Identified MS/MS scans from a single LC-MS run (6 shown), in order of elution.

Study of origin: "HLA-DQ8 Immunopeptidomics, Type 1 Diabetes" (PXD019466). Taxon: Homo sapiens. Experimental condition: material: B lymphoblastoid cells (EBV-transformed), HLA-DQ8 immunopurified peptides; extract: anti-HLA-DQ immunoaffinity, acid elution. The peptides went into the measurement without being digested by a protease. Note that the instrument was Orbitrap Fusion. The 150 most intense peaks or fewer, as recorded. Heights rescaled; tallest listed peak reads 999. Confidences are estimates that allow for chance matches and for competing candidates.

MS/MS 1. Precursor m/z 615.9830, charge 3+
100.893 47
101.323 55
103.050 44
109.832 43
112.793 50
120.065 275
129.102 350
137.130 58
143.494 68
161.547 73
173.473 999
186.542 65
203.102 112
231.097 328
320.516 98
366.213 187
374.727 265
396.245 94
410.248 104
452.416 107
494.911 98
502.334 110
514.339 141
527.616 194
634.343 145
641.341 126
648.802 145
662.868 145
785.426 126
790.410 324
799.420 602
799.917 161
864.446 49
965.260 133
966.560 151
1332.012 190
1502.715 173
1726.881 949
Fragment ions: [(120.065, "y1"), (514.339, "b5"), (374.727, "b7 2+"), (410.248, "b8 2+"), (966.560, "b9"), (662.868, "b12 2+"), (799.420, "b15 2+"), (1726.881, "b16"), (231.097, "y2-H2O"), (366.213, "b7-NH3 2+"), (790.410, "b15-H2O 2+"), (799.917, "b15 2+ isotope")]
Candidate peptides:
#1 KGKLSPHAFKTESGEET - 90%

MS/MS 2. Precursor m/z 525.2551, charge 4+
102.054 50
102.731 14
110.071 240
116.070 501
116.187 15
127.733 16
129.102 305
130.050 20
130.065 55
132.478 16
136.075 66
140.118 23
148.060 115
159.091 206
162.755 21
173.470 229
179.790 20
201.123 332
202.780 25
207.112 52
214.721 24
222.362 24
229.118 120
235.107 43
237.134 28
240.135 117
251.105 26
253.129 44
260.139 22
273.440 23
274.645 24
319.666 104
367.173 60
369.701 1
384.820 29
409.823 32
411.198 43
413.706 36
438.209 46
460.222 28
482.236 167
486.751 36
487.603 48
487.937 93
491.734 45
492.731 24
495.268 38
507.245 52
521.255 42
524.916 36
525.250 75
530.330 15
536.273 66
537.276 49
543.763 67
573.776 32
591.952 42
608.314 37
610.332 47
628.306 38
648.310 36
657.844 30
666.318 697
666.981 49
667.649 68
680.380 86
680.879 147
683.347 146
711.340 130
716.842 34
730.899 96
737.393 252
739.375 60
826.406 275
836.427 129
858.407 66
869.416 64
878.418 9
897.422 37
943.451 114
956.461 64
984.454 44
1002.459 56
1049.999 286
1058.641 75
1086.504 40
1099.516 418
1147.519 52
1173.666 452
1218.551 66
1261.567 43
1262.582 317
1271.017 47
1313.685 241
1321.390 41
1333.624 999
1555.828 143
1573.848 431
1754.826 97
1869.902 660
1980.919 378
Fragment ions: [(116.070, "y1"), (253.129, "y2"), (411.198, "y4"), (482.236, "y5"), (610.332, "y6"), (739.375, "y7"), (826.406, "y8"), (413.706, "y8 2+"), (1099.516, "y10"), (367.173, "y10 3+"), (1262.582, "y11"), (1333.624, "y12"), (716.842, "y13 2+"), (1869.902, "y17"), (666.981, "y18 3+"), (229.118, "b2"), (666.318, "b6"), (836.427, "b8"), (543.763, "b10 2+"), (1980.919, "y18-H2O"), (648.310, "b6-H2O"), (491.734, "b9-NH3 2+"), (201.123, "a2"), (207.112, "internal AY-CO"), (235.107, "internal AY"), (237.134, "internal HV"), (251.105, "internal YS"), (438.209, "internal KGDH"), (102.054, "E immonium"), (110.071, "H immonium"), (136.075, "Y immonium"), (159.091, "W immonium")]
Candidate peptides:
#1 VEKGDHVAYSWSEKAGTHP - 99%

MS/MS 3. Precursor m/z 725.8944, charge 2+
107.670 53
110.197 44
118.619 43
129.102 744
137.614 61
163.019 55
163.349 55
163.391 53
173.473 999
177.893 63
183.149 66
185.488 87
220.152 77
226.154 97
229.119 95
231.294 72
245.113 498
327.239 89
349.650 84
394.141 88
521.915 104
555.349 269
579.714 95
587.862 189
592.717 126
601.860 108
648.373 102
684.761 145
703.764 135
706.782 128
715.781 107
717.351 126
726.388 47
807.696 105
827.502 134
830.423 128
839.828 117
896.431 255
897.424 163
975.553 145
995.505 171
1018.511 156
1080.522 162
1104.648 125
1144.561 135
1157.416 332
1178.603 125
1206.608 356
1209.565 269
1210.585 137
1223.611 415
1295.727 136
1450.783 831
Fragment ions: [(896.431, "y8"), (995.505, "y9"), (1223.611, "y11"), (327.239, "b3"), (555.349, "b5"), (827.502, "b8"), (601.860, "b11 2+"), (1450.783, "precursor")]
Candidate peptides:
#1 KVVEVGSKIYVDD - 99%

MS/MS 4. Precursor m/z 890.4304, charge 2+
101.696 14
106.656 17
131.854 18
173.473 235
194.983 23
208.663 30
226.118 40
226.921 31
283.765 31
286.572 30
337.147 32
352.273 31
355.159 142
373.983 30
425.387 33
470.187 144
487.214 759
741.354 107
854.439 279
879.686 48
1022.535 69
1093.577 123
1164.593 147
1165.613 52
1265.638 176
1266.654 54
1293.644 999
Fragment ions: [(487.214, "y5"), (226.118, "b3"), (741.354, "b7"), (854.439, "b8"), (1022.535, "b10"), (1093.577, "b11"), (1164.593, "b12"), (1293.644, "b13"), (470.187, "y5-NH3"), (355.159, "internal AEPG")]
Candidate peptides:
#1 GPARETELPAAAEPGAEN - 90%

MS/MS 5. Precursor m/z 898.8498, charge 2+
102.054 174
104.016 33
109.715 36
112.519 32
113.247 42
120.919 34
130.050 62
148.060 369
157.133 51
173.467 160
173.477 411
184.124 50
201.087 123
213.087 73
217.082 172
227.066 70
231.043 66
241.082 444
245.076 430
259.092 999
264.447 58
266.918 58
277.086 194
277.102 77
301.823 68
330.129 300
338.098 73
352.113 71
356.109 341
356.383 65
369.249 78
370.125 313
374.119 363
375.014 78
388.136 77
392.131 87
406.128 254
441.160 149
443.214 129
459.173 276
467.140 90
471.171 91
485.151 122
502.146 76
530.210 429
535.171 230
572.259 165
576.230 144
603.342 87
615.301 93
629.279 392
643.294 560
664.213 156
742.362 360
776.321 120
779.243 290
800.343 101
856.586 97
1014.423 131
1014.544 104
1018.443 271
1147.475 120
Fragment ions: [(148.060, "y1"), (277.102, "y2"), (392.131, "y3"), (443.214, "b4"), (572.259, "b5"), (643.294, "b6"), (742.362, "b7"), (1018.443, "b9"), (1147.475, "b10"), (130.050, "y1-H2O"), (259.092, "y2-H2O"), (374.119, "y3-H2O"), (157.133, "a2"), (615.301, "a6"), (330.129, "internal AEE"), (370.125, "internal EEE-H2O"), (388.136, "internal EEE"), (406.128, "internal M(+15.99)EE"), (459.173, "internal AEEE"), (535.171, "internal M(+15.99)EEE"), (102.054, "E immonium")]
Candidate peptides:
#1 IAEEEAVM(+15.99)EEEEDEE - 99%

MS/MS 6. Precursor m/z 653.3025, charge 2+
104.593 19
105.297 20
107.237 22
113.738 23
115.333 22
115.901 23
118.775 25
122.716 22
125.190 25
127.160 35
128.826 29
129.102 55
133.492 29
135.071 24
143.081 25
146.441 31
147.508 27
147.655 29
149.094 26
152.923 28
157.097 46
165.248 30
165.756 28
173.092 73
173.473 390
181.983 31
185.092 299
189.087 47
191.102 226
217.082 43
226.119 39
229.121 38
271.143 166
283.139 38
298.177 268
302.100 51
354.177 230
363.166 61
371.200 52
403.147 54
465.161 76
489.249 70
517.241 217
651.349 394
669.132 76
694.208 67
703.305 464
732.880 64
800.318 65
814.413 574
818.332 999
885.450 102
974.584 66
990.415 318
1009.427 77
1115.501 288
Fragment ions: [(191.102, "y2"), (185.092, "b2"), (298.177, "b3"), (651.349, "b8"), (814.413, "b9"), (885.450, "b10"), (1115.501, "b12"), (173.092, "y2-H2O"), (403.147, "y4-H2O"), (990.415, "y11-H2O"), (157.097, "a2"), (226.119, "internal PGA"), (283.139, "internal PGAG"), (302.100, "internal ADD"), (354.177, "internal PGAGA"), (363.166, "internal AGAY"), (465.161, "internal YADD"), (517.241, "internal PGAGAY")]
Candidate peptides:
#1 SPIPGAGAYADDTA - 90%